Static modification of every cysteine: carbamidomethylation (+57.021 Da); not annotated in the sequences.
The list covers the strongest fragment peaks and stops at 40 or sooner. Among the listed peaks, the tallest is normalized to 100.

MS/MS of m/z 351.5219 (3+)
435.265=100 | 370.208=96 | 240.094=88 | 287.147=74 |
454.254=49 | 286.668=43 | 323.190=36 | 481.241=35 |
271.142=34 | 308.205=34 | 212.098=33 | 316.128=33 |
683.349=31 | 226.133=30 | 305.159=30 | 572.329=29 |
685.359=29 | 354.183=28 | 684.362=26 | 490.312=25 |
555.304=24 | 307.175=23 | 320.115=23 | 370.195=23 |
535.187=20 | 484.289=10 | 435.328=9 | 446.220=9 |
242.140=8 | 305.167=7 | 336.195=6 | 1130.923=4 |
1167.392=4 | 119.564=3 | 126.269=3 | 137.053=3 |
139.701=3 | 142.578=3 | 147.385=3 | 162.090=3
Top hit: NGVVELM(ox)FK
Posterior probability: 50%
Neutral mass: 1051.544 Da
Peak assignments: 370.208 is b4, 481.241 is b5-H2O, 271.142 is b3, 683.349 is y5

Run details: Sample source (organism): Mus musculus. Sample details: material: spleen macrophages; health: beta-thalassemia; genotype: Hbbth3/+ (heterozygous beta1/beta2 globin deletion). The protein sample was treated with trypsin for digestion. The spectra were recorded on timsTOF Pro 2.